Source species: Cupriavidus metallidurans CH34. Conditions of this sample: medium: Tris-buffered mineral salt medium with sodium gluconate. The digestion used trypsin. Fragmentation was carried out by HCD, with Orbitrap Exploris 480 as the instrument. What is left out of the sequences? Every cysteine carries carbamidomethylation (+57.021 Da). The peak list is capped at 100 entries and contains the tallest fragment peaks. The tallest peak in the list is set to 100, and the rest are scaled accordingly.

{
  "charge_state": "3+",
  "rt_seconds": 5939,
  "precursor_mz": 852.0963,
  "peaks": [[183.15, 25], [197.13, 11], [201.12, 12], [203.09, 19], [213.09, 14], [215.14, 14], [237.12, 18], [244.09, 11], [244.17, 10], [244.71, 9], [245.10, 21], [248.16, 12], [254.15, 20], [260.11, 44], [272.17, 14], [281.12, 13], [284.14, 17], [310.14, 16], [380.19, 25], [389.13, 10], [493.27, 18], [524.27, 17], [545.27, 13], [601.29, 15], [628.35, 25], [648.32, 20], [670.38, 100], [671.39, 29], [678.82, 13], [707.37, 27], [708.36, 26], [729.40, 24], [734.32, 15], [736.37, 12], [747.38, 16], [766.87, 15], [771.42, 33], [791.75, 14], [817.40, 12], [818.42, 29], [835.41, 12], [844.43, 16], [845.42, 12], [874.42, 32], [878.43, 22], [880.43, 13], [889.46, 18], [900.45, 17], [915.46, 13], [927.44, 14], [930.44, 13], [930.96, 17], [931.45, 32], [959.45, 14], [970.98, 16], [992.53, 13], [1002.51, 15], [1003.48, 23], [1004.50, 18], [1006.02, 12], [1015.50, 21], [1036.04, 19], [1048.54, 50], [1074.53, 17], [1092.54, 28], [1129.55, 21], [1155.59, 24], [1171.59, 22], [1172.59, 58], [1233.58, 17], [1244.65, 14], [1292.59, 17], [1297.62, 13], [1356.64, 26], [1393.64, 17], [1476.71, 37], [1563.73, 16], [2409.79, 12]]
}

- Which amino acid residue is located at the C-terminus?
  K, lysine.

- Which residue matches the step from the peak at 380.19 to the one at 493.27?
  The step is 113.08; leucine or isoleucine (L/I) has residue mass 113.08 and matches it.

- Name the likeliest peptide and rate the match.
  LEHIDVGGGLGITYNDETPPDITK (secure)

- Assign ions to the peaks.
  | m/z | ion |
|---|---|
| 248.16 | y2 |
| 670.38 | y6 |
| 771.42 | y7 |
| 900.45 | y8 |
| 1015.50 | y9 |
| 1129.55 | y10 |
| 1292.59 | y11 |
| 1393.64 | y12 |
| 1563.73 | y14 |
| 380.19 | b3 |
| 493.27 | b4 |
| 707.37 | b6 |
| 878.43 | b9 |
| 1048.54 | b11 |
| 915.46 | y18-H2O^2 |
| 1244.65 | b13-H2O |
| 215.14 | a2 |
| 310.14 | PPD internal |
| 524.27 | PPDIT internal |

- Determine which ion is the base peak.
  You are looking at y6 at m/z 670.38, which corresponds to the last 6 residues (PPDITK), charge 1+.

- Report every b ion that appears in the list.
  b3, b4, b6, b9 and b11.

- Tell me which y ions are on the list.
  y2, y6, y7, y8, y9, y10, y11, y12 and y14.